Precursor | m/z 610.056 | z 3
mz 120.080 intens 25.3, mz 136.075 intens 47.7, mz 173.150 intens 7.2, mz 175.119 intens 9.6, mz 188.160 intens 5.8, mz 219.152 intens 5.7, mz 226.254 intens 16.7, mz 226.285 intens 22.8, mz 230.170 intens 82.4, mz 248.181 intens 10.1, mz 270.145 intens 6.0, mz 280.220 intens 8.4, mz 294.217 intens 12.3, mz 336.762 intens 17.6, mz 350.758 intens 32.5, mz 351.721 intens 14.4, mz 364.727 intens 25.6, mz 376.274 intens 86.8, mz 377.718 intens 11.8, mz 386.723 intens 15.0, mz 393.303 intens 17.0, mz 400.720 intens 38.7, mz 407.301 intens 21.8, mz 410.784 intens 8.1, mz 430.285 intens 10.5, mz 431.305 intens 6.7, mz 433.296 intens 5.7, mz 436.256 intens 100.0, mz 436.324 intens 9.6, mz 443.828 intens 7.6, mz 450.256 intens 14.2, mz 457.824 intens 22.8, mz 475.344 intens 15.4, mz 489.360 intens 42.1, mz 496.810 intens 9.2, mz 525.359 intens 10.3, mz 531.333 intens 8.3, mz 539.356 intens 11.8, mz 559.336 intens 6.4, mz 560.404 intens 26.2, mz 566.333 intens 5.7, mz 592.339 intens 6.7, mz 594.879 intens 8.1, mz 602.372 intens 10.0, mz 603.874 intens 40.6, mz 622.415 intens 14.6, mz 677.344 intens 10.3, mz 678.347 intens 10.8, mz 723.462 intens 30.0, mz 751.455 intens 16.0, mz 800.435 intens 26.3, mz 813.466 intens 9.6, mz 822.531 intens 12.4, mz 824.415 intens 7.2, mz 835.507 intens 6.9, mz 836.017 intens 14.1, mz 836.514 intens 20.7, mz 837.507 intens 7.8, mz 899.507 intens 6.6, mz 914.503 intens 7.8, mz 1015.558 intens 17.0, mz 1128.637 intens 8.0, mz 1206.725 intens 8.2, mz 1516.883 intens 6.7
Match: [+229.1629]-K[+229.1629]LLTYEFVK[+229.1629]
How sure: confident
Also possible: none
Mods: a TMT 6/10/11-plex tag on the N-terminus, a TMT 6/10/11-plex tag on K1 and a TMT 6/10/11-plex tag on K9
Chemical formula: C80[13C]12H149N14[15N]3O20
Bond coverage: 8 of 8
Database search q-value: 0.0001
Protein match: Melanoma-associated antigen D1 (MAGED1, Q9Y5V3)
Position in protein: 605-613
Order taken from the database: none
Peak assignments: y1 = 376.27 | y2 = 475.34 | y3 = 622.42 | y4 = 751.46 | y5 = 914.50 | y6 = 1015.56 | y7 = 1128.64 | b1^2 = 294.22 | b2^2 = 350.76 | b3^2 = 407.30 | b4^2 = 457.82 | b5^2 = 539.36 | b6^2 = 603.87 | b6-H2O^2 = 594.88 | imm. F = 120.08 | imm. Y = 136.08 | tag ion = 230.17

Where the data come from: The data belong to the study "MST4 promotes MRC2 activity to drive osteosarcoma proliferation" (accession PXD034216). Sampled organism(s): Homo sapiens. Sample conditions: strain: SaOS-2; material: osteosarcoma cells; tmt mix: MST4 overexpression and empty vector control, three replicates each. Enzyme: trypsin. MS/MS on Orbitrap Fusion, fragmentation by HCD.